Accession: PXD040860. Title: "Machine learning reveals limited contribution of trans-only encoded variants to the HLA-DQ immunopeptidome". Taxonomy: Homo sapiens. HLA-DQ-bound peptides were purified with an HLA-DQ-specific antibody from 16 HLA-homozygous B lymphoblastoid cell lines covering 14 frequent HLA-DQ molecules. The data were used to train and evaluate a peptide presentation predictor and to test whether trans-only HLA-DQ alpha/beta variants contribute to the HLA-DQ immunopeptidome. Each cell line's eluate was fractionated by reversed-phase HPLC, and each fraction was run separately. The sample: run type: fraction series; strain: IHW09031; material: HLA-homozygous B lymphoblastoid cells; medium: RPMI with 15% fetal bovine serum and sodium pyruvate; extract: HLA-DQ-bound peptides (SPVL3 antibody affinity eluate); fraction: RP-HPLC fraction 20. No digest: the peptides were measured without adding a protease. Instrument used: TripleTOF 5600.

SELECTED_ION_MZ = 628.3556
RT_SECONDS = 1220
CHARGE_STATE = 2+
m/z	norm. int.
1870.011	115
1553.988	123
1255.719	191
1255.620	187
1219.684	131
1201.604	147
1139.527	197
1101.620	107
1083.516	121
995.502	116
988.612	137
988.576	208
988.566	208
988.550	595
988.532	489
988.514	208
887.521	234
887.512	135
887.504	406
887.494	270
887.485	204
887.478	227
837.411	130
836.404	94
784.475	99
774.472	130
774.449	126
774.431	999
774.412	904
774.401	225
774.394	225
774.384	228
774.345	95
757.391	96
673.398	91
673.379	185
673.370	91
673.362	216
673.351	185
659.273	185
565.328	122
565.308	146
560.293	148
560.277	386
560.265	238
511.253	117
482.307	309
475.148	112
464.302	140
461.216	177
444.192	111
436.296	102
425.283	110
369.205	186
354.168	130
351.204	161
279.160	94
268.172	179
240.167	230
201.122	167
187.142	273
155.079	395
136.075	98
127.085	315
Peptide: GPITITIVNRDG (confidence 0.99)
Chemical formula: C54H94N16O18 | Calculated monoisotopic mass: 1254.6932 Da | Cleavages seen: 7 of 11 | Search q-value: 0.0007 | Source protein: CD44 antigen (CD44, P16070) | Position in protein: 141-152
Fragment assignments:
461.216 → y4
560.277 → y5
673.362 → y6
774.412 → y7
887.494 → y8
988.550 → y9
1101.620 → y10
155.079 → b2
268.172 → b3
369.205 → b4
482.307 → b5
444.192 → y4-NH3
757.391 → y7-NH3
351.204 → b4-H2O
464.302 → b5-H2O
565.328 → b6-H2O
127.085 → a2
240.167 → a3